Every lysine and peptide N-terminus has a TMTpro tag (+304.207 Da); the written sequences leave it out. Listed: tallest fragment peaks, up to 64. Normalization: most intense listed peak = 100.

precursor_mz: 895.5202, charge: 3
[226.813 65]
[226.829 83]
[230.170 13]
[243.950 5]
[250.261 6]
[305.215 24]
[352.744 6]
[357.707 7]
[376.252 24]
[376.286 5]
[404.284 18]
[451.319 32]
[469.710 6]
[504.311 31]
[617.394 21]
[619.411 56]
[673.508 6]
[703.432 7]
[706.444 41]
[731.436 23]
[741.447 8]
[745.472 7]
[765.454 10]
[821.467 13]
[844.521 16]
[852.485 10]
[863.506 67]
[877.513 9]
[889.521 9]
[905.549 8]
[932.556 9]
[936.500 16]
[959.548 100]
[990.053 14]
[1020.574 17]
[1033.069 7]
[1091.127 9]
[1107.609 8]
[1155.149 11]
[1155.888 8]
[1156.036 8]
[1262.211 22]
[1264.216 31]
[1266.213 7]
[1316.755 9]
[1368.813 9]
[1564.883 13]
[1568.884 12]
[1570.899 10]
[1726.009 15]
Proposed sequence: AQINIDPFLKDDSPAK
Probability: 99%
Lower-ranked matches: -
PTMs: only the fixed ones | Formula: C103[13C]21H201N23[15N]6O35 | Calculated mass: 2683.5367 Da | Mass error: +0.8 ppm | Explained intensity: 59% | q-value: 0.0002 | Protein: Translocation and assembly module TamB C-terminal domain-containing protein (Bd2494, Q6MKB2) | Protein positions: 115-130 | Observed mass: 2683.539 Da | Order taken from the database: P7-F8, P14-A15
Explained peaks: intact tag (305.215); b1 (376.252); y1 (451.319); b2 (504.311); b3 (617.394); y3 (619.411); y4 (706.444); b4 (731.436); y8++ (741.447); y5 (821.467); b5 (844.521); y10++ (863.506); precursor-H2O+++ (889.521); b11++ (932.556); y6 (936.500); b6 (959.548); b12++ (990.053); int. PFLKDD (1020.574); y14++ (1091.127); y15++ (1155.149); b9 (1316.755); y7 (1368.813); y10 (1726.009)

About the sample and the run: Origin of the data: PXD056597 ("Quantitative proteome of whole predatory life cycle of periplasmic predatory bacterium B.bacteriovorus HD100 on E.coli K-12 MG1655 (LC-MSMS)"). Sample from Bdellovibrio bacteriovorus HD100. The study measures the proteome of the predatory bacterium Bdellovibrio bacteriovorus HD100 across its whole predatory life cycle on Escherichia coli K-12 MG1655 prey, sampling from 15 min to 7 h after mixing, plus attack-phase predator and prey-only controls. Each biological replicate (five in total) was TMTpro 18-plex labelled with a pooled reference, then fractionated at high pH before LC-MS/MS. Experimental condition: strain: HD100 and K-12 MG1655; material: cell pellet; genotype: wild type; medium: Ca/HEPES buffer. The proteins had been digested by trypsin. These spectra were measured on Orbitrap Fusion Lumos.